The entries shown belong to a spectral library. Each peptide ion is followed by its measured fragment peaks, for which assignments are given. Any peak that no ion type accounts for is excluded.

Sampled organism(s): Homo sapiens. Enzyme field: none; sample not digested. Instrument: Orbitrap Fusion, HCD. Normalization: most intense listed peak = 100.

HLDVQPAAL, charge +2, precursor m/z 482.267
84.044   17 imm Q-NH3
86.096   28 imm L/I
101.071   6 imm Q
110.071   23 imm H
132.102   33 y1
141.102   9 PA-CO internal
169.097   12 PA internal
203.139   31 y2
223.155   11 a2
229.118   2 LD internal
240.134   11 PAA internal
251.150   19 b2
297.156   14 b5++
345.682   21 b6++
348.167   12 b3-H2O
366.177   16 b3
371.229   20 y4
381.201   47 b7++
416.720   34 b8++
437.251   5 a4
465.246   26 b4
473.260   2 precursor-H2O++
565.309   4 a5
575.294   3 b5-H2O
576.279   2 b5-NH3
593.305   100 b5
733.397   2 a7
761.393   36 b7
832.429   26 b8
ID confidence: secure

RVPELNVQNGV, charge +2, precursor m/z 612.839
86.096   18 imm L/I
101.071   10 imm Q
118.086   6 y1
172.072   12 NG internal
175.108   14 y2
227.103   7 PE internal
228.134   8 LN internal
228.182   18 a2
239.150   8 b2-NH3
243.109   6 QN internal
256.177   44 b2
271.140   10 y3-H2O
272.124   9 y3-NH3
289.151   21 y3
342.177   10 NVQ internal
399.199   9 y4-H2O
400.183   11 y4-NH3
404.738   9 b7++
417.209   12 y4
454.277   9 a4
468.767   6 b8++
482.272   45 b4
525.789   22 b9++
545.786   7 b10-NH3++
554.299   42 b10++
567.361   10 a5
595.357   36 b5
603.833   37 precursor-H2O++
604.328   64 precursor-NH3++
681.405   17 a6
692.374   11 b6-NH3
709.399   100 b6
780.472   55 a7
808.467   62 b7
908.530   20 a8
936.525   80 b8
952.474   7 y9-NH3
969.499   22 y9
1050.568   14 b9
1107.589   7 b10
ID confidence: secure

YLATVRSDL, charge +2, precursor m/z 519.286
86.096   29 imm L/I
112.087   1 imm R-NH3
132.102   6 y1
136.076   83 imm Y
145.097   2 AT-CO internal
157.133   2 LA-CO internal
173.092   2 AT internal
173.128   5 TV-CO internal
185.128   2 LA internal
201.123   2 TV internal
237.123   2 y4-NH3++
249.160   51 a2
277.155   27 b2
295.165   6 y5++
348.192   5 b3
372.206   2 y7-H2O++
428.261   2 ATVR internal
444.732   6 b8-H2O++
453.738   4 b8++
473.235   3 y4-NH3
490.262   4 y4
510.279   10 precursor-H2O++
589.331   8 y5
690.378   22 y6
743.404   17 y7-H2O
761.414   100 y7
874.498   11 y8
878.469   2 a8
906.466   7 b8
ID confidence: secure

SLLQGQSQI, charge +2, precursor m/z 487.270
84.044   31 imm Q-NH3
86.096   100 imm L/I
101.071   21 imm Q
132.102   39 y1
173.128   67 a2
186.087   11 QG internal
198.087   7 QS-H2O internal
201.123   44 b2
216.098   21 QS internal
242.150   29 y2-H2O
243.134   12 y2-NH3
255.109   5 GQS-H2O internal
260.161   6 y2
273.120   3 GQS internal
314.146   7 QGQ internal
314.208   20 b3
330.166   10 y3-NH3
347.193   22 y3
401.178   6 QGQS internal
427.231   4 LQGQ internal
442.267   23 b4
478.264   5 precursor-H2O++
478.759   6 precursor-NH3++
499.288   4 b5
514.263   6 y5-H2O
515.247   6 y5-NH3
532.273   15 y5
610.322   4 b6-NH3
627.347   22 b6
642.322   4 y6-H2O
660.332   10 y6
696.368   4 b7-H2O
714.379   7 b7
773.416   7 y7
824.426   8 b8-H2O
825.415   6 b8-NH3
842.436   24 b8
ID confidence: secure